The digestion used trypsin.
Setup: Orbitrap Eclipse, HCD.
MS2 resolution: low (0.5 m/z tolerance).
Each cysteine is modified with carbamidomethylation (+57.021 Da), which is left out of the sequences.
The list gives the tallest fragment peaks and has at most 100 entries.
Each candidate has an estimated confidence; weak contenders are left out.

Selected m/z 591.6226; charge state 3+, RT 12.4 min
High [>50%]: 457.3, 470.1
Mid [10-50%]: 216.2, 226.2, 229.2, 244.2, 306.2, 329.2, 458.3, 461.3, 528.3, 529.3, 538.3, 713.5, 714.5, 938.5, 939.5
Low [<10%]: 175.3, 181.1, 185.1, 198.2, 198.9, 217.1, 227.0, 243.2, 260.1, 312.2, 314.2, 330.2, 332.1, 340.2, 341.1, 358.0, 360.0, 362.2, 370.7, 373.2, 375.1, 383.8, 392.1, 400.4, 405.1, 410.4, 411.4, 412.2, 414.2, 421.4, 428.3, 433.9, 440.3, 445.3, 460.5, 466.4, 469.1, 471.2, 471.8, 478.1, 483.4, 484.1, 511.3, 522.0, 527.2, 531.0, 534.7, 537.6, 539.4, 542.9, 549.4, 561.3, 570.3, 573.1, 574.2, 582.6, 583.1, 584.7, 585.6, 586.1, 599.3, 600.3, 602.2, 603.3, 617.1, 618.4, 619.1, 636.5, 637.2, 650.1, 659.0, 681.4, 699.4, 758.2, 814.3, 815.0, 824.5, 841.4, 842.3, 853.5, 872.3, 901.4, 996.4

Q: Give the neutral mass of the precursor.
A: From (m/z − 1.00728) × 3 we get 1771.846 Da.

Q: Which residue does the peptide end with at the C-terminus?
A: R = arginine.

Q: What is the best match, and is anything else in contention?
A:
* KREDQTNSDELPGQR (almost certain)

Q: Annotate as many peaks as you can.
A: y4(2+) 229.2; b5(2+) 329.2; b3 414.2; y4 457.3; y4 13C 458.3; y5 570.3; y6 699.4; b7 872.3; y8 901.4

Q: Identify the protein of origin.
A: Surfeit locus protein 2 (Surf2, P09926), residues 134 to 148.

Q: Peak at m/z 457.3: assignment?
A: Peak m/z 457.3 -> y4: the last 4 residues (PGQR), charge 1+.